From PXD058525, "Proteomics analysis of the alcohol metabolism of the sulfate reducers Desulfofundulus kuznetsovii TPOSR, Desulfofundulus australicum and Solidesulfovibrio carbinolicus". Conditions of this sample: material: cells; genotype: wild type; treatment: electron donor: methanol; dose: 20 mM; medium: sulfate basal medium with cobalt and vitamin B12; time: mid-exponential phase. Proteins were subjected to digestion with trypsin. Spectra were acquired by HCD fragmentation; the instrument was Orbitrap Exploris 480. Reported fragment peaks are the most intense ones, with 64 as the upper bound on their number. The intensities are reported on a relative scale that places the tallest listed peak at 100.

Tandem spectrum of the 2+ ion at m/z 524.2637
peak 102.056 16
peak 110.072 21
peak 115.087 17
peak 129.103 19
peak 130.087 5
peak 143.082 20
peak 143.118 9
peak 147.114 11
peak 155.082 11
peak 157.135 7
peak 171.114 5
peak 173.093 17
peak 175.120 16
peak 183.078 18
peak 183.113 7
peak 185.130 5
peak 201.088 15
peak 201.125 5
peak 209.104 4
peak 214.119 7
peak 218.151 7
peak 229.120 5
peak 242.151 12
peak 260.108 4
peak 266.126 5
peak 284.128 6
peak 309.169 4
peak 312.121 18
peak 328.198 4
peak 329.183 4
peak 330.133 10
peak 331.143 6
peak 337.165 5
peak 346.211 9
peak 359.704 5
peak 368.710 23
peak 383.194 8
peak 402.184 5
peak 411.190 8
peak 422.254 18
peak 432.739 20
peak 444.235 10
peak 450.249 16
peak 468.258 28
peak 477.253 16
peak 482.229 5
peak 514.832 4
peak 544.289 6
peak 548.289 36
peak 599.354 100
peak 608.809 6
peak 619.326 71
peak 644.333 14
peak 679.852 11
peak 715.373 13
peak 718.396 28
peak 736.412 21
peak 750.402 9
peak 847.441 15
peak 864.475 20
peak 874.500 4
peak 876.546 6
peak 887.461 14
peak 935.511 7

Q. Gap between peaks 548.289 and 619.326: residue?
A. The separation is 71.037, consistent with alanine (A) at residue mass 71.037.

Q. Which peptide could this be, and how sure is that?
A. EAEVAAMQAK
Confidence in the match: 0.99
Lower-ranked matches: none in contention

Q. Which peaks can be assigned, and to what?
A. [(102.056, "a1"), (129.103, "y1-H2O"), (130.087, "y1-NH3"), (147.114, "y1"), (173.093, "a2"), (183.078, "b2-H2O"), (201.088, "b2"), (201.125, "y2-NH3"), (218.151, "y2"), (312.121, "b3-H2O"), (328.198, "y3-H2O"), (329.183, "y3-NH3"), (330.133, "b3"), (331.143, "int(AMQ)"), (346.211, "y3"), (359.704, "y7(2+)"), (402.184, "int(AAMQ)"), (411.190, "b4-H2O"), (477.253, "y4"), (482.229, "b5-H2O"), (548.289, "y5"), (619.326, "y6"), (718.396, "y7"), (847.441, "y8")]
Likely interfering peptide: LAGAHPLVDR/2 at m/z 524.80, with y1 175.120, b2 185.130, b3 242.151, b5 450.249, y5 599.354, y6 736.412, y8 864.475, y9 935.511